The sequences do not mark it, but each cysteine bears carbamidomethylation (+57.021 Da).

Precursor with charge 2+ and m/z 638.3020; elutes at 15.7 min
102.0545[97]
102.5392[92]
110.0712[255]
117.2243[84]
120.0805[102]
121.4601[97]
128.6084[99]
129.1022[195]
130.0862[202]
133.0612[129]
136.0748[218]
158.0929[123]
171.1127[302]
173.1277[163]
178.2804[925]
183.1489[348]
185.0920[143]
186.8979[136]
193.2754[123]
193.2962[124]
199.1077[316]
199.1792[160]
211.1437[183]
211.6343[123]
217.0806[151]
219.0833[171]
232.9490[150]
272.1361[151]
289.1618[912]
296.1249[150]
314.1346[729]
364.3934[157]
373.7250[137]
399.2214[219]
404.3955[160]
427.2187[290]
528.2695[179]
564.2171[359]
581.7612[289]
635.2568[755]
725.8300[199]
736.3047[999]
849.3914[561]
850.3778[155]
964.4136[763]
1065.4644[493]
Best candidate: LPTDLTACDNR (high)
PTMs: only the fixed ones | Molecular formula: C51H86N16O20S | Monoisotopic mass: 1274.5925 Da | Error: -2.4 ppm | Intensity explained: 64% | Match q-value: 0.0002 | From protein: NudC domain-containing protein 1 (NUDCD1, Q96RS6) | Position in protein: 104-114 | Order not fixed by the main ion series: C8-D9, N10-R11
Identified fragments: 736.3047 is y6+, 289.1618 is y2+, 964.4136 is y8+, 635.2568 is y5+, 314.1346 is internal-PTD, 849.3914 is y7+, 1065.4644 is y9+, 564.2171 is y4+, 183.1489 is a2+, 199.1077 is internal-PT, 171.1127 is internal-PT-CO, 427.2187 is b4+, 581.7612 is y10++, 399.2214 is a4+, 211.1437 is b2+, 528.2695 is internal-PTDLT, 217.0806 is internal-TD, 272.1361 is y2-NH3+, 296.1249 is internal-PTD-H2O, 158.0929 is y1-NH3+

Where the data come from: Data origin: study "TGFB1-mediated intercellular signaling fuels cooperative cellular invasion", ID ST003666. Species: Homo sapiens. The study asks how leader and follower cell subpopulations, isolated from a collectively invading cancer cell population by image-guided selection (SaGA), communicate during cooperative invasion. Conditioned media from the two subpopulations were compared by label-free proteomics to define differences in their secreted proteins. Experimental condition: material: conditioned medium; strain: leader subpopulation. Cleaved with trypsin. Measured on Thermo Orbitrap Fusion Lumos Tribrid (HCD).